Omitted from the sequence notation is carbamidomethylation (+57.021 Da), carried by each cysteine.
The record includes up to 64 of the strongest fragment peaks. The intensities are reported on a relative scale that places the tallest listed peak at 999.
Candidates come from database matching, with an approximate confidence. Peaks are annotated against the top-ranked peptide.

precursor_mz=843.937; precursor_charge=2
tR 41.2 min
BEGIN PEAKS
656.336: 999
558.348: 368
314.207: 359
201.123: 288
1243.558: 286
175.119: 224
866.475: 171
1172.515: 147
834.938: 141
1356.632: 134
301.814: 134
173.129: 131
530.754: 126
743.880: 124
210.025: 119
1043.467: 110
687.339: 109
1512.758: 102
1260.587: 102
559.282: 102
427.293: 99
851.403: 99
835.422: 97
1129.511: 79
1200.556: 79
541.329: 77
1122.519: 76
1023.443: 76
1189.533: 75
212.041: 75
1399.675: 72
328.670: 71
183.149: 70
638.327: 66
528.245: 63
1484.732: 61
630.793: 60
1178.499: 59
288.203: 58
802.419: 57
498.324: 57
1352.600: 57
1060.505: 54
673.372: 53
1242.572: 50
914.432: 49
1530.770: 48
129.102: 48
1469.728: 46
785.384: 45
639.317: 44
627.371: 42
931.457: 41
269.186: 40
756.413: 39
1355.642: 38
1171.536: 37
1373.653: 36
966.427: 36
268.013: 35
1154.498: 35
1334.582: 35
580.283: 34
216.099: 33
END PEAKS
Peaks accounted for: 175.119 y1 +R | 288.203 y2 +L | 558.348 y4 +NR | 673.372 y5 +D | 802.419 y6 +E | 931.457 y7 +E | 1060.505 y8 +E | 530.754 y8^2 | 1189.533 y9 +E | 1260.587 y10 +A | 630.793 y10^2 | 1373.653 y11 +L | 687.339 y11^2 | 743.880 y12^2 +L | 201.123 b2 +SL | 314.207 b3 +L | 427.293 b4 +L | 498.324 b5 +A | 627.371 b6 +E | 756.413 b7 +E | 1129.511 b10 +EED | 1243.558 b11 +N | 1399.675 b12 +R | 1512.758 b13 +L | 541.329 y4-NH3 | 656.336 y5-NH3 | 785.384 y6-NH3 | 914.432 y7-NH3 | 1043.467 y8-NH3 | 1171.536 y9-H2O | 1172.515 y9-NH3 | 1242.572 y10-H2O | 1355.642 y11-H2O | 1356.632 y11-NH3 | 1469.728 y12-NH3 | 173.129 a2 | 834.938 p-H2O^2 | 835.422 p-NH3^2
Assignment: SLLLAEEEEDNRLR
Conf.: secure, 99%
Could also be: -
PTMs: none; Formula: C70H119N21O27; Monoisotopic mass: 1685.8584 Da; Intensity explained: 74%; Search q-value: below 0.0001; Organism: Sordaria macrospora

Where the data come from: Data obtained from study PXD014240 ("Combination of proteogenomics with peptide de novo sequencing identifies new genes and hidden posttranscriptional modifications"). The analysed material came from Sordaria macrospora. Sample conditions: strain: R19027 (wild type); genotype: wild type; genome: PRJNA391581; material: mycelium; time: 7 days; medium: BMM liquid medium; method: trypsin digestion, pH 8. The proteins had been digested by trypsin.